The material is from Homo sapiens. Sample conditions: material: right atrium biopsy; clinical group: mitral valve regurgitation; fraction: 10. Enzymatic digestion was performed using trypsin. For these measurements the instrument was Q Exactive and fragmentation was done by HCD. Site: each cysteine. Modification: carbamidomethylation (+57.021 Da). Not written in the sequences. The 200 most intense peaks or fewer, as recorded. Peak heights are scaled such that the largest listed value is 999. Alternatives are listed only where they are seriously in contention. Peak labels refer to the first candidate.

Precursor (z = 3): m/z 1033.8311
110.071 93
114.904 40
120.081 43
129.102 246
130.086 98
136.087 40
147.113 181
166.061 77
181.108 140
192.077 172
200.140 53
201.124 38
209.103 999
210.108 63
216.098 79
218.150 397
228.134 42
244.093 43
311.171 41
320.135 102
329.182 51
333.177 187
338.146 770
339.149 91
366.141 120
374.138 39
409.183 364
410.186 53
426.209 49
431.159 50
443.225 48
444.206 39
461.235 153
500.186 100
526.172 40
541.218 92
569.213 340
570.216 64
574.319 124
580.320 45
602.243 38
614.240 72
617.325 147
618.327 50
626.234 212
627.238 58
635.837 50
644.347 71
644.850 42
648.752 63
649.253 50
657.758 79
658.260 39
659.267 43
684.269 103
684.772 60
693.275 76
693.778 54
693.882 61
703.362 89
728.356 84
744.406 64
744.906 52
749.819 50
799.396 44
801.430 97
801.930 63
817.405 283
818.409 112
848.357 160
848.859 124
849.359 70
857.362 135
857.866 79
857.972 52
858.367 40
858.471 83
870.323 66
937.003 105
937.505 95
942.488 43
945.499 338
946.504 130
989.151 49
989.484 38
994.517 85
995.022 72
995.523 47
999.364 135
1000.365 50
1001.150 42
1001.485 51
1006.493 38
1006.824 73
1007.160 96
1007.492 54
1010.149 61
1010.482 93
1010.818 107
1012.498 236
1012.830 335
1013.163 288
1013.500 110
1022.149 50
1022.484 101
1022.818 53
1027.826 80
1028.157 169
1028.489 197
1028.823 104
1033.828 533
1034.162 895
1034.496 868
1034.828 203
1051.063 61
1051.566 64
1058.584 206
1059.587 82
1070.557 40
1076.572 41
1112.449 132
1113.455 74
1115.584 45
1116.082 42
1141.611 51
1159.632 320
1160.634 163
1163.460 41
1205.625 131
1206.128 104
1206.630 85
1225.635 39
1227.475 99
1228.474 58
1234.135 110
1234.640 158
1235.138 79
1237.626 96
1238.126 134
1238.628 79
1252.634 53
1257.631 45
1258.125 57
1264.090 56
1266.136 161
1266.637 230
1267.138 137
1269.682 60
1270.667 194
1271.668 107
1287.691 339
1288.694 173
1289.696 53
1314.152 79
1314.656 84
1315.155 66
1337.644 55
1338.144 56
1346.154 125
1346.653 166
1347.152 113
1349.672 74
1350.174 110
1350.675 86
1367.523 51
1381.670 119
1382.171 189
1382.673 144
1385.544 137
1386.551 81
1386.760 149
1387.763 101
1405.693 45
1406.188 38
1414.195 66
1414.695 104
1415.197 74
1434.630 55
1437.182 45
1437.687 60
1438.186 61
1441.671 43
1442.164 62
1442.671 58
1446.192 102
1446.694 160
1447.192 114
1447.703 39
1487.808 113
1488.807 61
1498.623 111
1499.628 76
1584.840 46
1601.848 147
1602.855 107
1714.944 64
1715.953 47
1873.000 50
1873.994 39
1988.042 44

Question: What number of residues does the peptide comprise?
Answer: It has 28 residues.

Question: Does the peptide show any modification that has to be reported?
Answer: Yes, specifically oxidation on M8.

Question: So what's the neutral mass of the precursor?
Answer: Applying (m/z − 1.00728) × 3 yields 3098.471 Da.

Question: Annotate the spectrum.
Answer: 209.10 (b2), 1034.16 (p 3+ 13C), 1034.50 (p 3+ 13C2), 338.15 (b3), 1033.83 (p 3+), 218.15 (y2), 409.18 (b4), 569.21 (b5), 1287.69 (y11), 945.50 (y8), 1012.83 (p-CH4SO 3+ 13C), 1159.63 (y10), 1013.16 (p-CH4SO 3+ 13C2), 817.41 (y7), 129.10 (y1-H2O), 1012.50 (p-CH4SO 3+), 1266.64 (y23 2+ 13C), 626.23 (b6), 1058.58 (y9), 1034.83 (p 3+ 13C3), 1028.49 (p-NH3 3+ 13C), 1270.67 (y11-NH3), 1382.17 (y25 2+ 13C), 333.18 (y3), 147.11 (y1), 1288.69 (y11 13C), 1028.16 (p-NH3 3+), 1346.65 (y24 2+ 13C), 1160.63 (y10 13C), 1266.14 (y23 2+), 1446.69 (y26 2+ 13C), 848.36 (b16-H2O 2+), 1234.64 (y23-CH4SO 2+ 13C), 461.24 (y4), 1386.76 (y12), 1601.85 (y14), 1382.67 (y25 2+ 13C2), 181.11 (a2), 1385.54 (b13), 1267.14 (y23 2+ 13C2), 857.36 (b16 2+), 999.36 (b9), 1238.13 (y22 2+ 13C), 1112.45 (b10), 1205.63 (y22-CH4SO 2+), 946.50 (y8 13C), 1346.15 (y24 2+), 574.32 (y5), 848.86 (b16-H2O 2+ 13C), 1381.67 (y25 2+), 1447.19 (y26 2+ 13C2), 1347.15 (y24 2+ 13C2), 1487.81 (y13), 818.41 (y7 13C), 1498.62 (b14), 1350.17 (y25-CH4SO 2+ 13C), 1013.50 (p-CH4SO 3+ 13C3), 1234.14 (y23-CH4SO 2+), 1010.82 (y27 3+ 13C2), 1271.67 (y11-NH3 13C), 1602.86 (y14 13C), 937.00 (y17 2+), 1414.70 (y26-CH4SO 2+ 13C), 1028.82 (p-NH3 3+ 13C2), 1206.13 (y22-CH4SO 2+ 13C), 684.27 (b13-H2O 2+), 1446.19 (y26 2+), 320.14 (b3-H2O), 1387.76 (y12 13C), 500.19 (b9 2+), 1227.48 (b11), 130.09 (y1-NH3), 801.43 (y14 2+), 1237.63 (y22 2+), 937.51 (y17 2+ 13C), 110.07 (Imm-H), 1010.48 (y27 3+ 13C), 541.22 (a5), 339.15 (b3 13C), 703.36 (y6), 1350.68 (y25-CH4SO 2+ 13C2), 994.52 (y18 2+), 1206.63 (y22-CH4SO 2+ 13C2), 1314.66 (y24-CH4SO 2+ 13C), 858.47 (y15 2+ 13C), 1059.59 (y9 13C), 1386.55 (b13 13C), 1027.83 (p-H2O 3+), 216.10 (NT internal), 1238.63 (y22 2+ 13C2), 857.87 (b16 2+ 13C), 1314.15 (y24-CH4SO 2+), 657.76 (b12 2+), 1235.14 (y23-CH4SO 2+ 13C2), 693.28 (b13 2+), 1499.63 (b14 13C), 1113.46 (b10 13C), 1415.20 (y26-CH4SO 2+ 13C2), 1349.67 (y25-CH4SO 2+), 614.24 (b11 2+), 995.02 (y18 2+ 13C), 644.35 (y11 2+), 849.36 (b16-H2O 2+ 13C2), 1414.20 (y26-CH4SO 2+), 870.32 (b8), 1315.16 (y24-CH4SO 2+ 13C2), 1051.57 (y19 2+ 13C), 570.22 (b5 13C), 1714.94 (y15), 744.41 (y13 2+), 801.93 (y14 2+ 13C), 210.11 (b2 13C), 648.75 (b12-H2O 2+), 1442.16 (b26 2+ 13C), 1051.06 (y19 2+), 1488.81 (y13 13C), 1010.15 (y27 3+), 693.88 (y12 2+), 1438.19 (y26-H2O 2+ 13C2), 1437.69 (y26-H2O 2+ 13C), 1269.68 (y11-H2O), 684.77 (b13-H2O 2+ 13C), 1442.67 (b26 2+ 13C2), 627.24 (b6 13C), 1228.47 (b11 13C), 1258.13 (y23-NH3 2+ 13C), 1338.14 (y24-NH3 2+ 13C), 1337.64 (y24-NH3 2+), 1434.63 (b14-CH4SO), 693.78 (b13 2+ 13C), 1289.70 (y11 13C2), 200.14 (y2-H2O), 410.19 (b4 13C), 857.97 (y15 2+), 744.91 (y13 2+ 13C), 1141.61 (y10-H2O), 329.18 (LNT internal), 1367.52 (b13-H2O), 1000.37 (b9 13C), 431.16 (GPM(ox)E internal), 749.82 (b14 2+), 1873.00 (y17), 635.84 (y11-NH3 2+), 649.25 (b12-H2O 2+ 13C), 443.23 (y4-H2O), 1715.95 (y15 13C), 995.52 (y18 2+ 13C2), 1257.63 (y23-NH3 2+), 580.32 (y10 2+), 1437.18 (y26-H2O 2+), 1115.58 (y20 2+), 799.40 (y7-H2O), 1988.04 (y18), 1441.67 (b26 2+), 244.09 (NE internal), 228.13 (LN internal), 1116.08 (y20 2+ 13C), 644.85 (y11 2+ 13C), 311.17 (LNT-H2O internal), 858.37 (b16 2+ 13C2), 1873.99 (y17 13C), 1447.70 (y26 2+ 13C3), 658.26 (b12 2+ 13C), 374.14 (PM(ox)E internal), 444.21 (y4-NH3), 201.12 (y2-NH3)

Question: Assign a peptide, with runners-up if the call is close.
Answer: AHEACGPM(ox)EIDSALNTVQTLKNELQDAK
Match confidence: very high, 99%